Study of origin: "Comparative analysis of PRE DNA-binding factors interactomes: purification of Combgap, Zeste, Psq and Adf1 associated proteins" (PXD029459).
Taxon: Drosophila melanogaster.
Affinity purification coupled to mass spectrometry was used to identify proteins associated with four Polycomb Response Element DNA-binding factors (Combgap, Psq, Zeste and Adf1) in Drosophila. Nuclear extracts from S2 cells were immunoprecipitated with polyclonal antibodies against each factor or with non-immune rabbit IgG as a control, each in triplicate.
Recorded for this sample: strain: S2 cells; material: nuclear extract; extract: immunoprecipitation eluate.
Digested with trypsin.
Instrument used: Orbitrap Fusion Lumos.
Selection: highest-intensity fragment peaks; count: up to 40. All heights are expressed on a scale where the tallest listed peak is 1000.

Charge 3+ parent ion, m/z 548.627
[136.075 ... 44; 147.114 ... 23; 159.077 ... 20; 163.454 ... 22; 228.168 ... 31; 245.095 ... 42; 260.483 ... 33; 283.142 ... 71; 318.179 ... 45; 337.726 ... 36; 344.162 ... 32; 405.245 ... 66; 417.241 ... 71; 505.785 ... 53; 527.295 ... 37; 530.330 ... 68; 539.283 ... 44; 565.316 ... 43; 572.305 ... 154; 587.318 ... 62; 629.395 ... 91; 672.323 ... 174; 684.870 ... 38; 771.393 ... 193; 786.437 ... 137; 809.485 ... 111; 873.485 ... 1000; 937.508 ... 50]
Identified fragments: 147.114 y1, 228.168 b2, 245.095 internal PM[Oxidation], 318.179 y3, 344.162 internal VPM[Oxidation], 417.241 y4, 527.295 precursor-64(3+), 530.330 y5, 629.395 y6, 672.323 b6, 771.393 b7, 809.485 y8-64, 873.485 y8
Best match: VKDAEEVPM[Oxidation]VLVGNK
P(correct): 99%
Runners-up: nothing close
Explained intensity: 69% | Bond coverage: 8 of 14 | Protein match: Ras-like protein 1 (Ras85D, P08646) | Organism: Drosophila melanogaster | Measured neutral mass: 1642.859 Da | Residues whose order the peaks leave open: V1-K2, D3-E6, P8-M9, G13-N14